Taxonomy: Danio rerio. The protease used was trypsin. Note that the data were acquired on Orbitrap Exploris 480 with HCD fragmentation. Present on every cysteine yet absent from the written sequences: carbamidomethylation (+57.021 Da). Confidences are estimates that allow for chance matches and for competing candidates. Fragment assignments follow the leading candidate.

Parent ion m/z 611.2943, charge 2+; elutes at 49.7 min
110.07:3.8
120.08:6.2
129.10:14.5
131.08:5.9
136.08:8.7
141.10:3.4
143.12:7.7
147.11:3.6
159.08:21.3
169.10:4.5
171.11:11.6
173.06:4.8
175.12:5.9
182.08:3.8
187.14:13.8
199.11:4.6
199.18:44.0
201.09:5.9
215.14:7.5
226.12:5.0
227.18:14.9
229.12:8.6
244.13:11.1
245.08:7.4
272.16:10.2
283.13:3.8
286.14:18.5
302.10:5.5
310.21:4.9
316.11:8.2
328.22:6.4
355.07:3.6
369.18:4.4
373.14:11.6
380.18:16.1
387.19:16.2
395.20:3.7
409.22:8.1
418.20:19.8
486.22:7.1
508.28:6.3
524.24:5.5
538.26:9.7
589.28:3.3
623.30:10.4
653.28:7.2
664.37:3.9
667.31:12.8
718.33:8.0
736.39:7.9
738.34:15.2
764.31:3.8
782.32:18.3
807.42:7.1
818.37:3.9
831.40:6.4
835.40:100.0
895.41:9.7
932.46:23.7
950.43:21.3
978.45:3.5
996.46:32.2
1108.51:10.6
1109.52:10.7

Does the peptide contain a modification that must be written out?
The answer is no.

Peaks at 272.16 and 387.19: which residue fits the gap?
The separation is 115.03, consistent with aspartate (D) at residue mass 115.03.

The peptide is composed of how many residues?
Peptide length = 11 residues.

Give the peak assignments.
175.12 y1 +R | 409.22 y3 +YA | 538.26 y4 +E | 667.31 y5 +E | 738.34 y6 +A | 835.40 y7 +P | 418.20 y7++ | 950.43 y8 +D | 159.08 b2 +TG | 272.16 b3 +L | 387.19 b4 +D | 818.37 y7-NH3 | 369.18 b4-H2O | 131.08 a2 | 286.14 internal GLD | 136.08 Imm-Y

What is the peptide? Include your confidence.
TGLDPAEEYAR
Probability correct: 0.99
Apparently also in the isolation window: LITLEEEM[+15.9949]TK (2+), giving 147.11 y1 | 227.18 b2 | 328.22 b3 | 395.20 y3 | 524.24 y4 | 653.28 y5 | 782.32 y6 | 895.41 y7 | 996.46 y8